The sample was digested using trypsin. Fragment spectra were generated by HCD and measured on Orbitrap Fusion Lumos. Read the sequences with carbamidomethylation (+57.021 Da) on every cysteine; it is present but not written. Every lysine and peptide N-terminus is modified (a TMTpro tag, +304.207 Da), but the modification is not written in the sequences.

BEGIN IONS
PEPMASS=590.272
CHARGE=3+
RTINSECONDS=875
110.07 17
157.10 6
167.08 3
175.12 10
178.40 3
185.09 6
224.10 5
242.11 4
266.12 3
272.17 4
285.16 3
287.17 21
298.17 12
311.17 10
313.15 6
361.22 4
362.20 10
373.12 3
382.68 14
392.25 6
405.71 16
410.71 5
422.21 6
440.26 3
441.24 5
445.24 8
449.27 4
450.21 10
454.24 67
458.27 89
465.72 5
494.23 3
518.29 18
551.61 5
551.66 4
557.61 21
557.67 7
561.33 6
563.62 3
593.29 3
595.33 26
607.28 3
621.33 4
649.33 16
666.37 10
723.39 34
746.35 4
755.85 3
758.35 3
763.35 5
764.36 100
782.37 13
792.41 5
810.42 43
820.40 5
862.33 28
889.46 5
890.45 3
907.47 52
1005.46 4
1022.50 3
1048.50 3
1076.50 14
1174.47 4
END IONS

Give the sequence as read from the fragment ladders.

Precursor neutral mass is 1767.794 Da (m/z 590.272, charge state 3+).

With water plus a proton (19.018) as the starting point, the y ladder from the C-terminus reads:
y1 175.12: +156.10 = R
y3 361.22: +186.10 = a gap (could be S + V, in either order)
y4 458.27: +97.05 = P
y5 595.33: +137.06 = H
y6 666.37: +71.04 = A
y7 723.39: +57.02 = G
y8 810.42: +87.03 = S
y9 907.47: +97.05 = P
y10 1022.50: +115.03 = D
From the final y ion to the full peptide (MH+): 746.30 = residues left unassigned

b series read N-terminus first; origin at a proton (1.007):
b1 392.25: +391.24 = S with the terminal +304.21
b2 449.27: +57.02 = G
b 862.33: +413.06 = residues left unassigned
b 1174.47: +312.14 = residues left unassigned

Between the cleavages of b 449.27 and y 1022.50, by the precursor mass: 298.04 = residues left unassigned

Putting the steps together: SG[gap 298.04]DPSGAHP[gap 186.10]R. This is not a full sequence.

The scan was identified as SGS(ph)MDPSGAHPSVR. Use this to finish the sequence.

298.04 Da is S(ph)M, whose residues add up to 298.039.
186.10 Da is SV, whose residues add up to 186.100.
Total: 1767.794 Da calculated, 1767.794 Da from the precursor.

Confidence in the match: 0.99
Fragment annotation: b5-H3PO4 = 764.36 | y4 = 458.27 | y9++ = 454.24 | y9 = 907.47 | y8 = 810.42 | y7 = 723.39 | b5 = 862.33 | y5 = 595.33 | precursor-H3PO4+++ = 557.61 | b3-H3PO4 = 518.29 | H immonium = 110.07 | y8++ = 405.71 | b4-H3PO4 = 649.33 | b9-H3PO4 = 1076.50 | y5++ = 298.17 | y6 = 666.37 | internal-PSGAH = 450.21 | y1 = 175.12 | y7++ = 362.20 | y9-H2O++ = 445.24 | internal-PS = 185.09 | internal-PS-CO = 157.10 | b1 = 392.25 | internal-PSGA = 313.15 | y4-NH3 = 441.24 | y9-H2O = 889.46 | internal-PSG-H2O = 224.10 | y8-H2O = 792.41 | internal-PSG = 242.11 | y3 = 361.22 | b2 = 449.27 | b8-H3PO4 = 1005.46 | b9 = 1174.47 | y10 = 1022.50 | internal-PS-H2O = 167.08 | b10-H3PO4++ = 607.28 | y9-NH3 = 890.45 | y4-H2O = 440.26 | internal-GAH = 266.12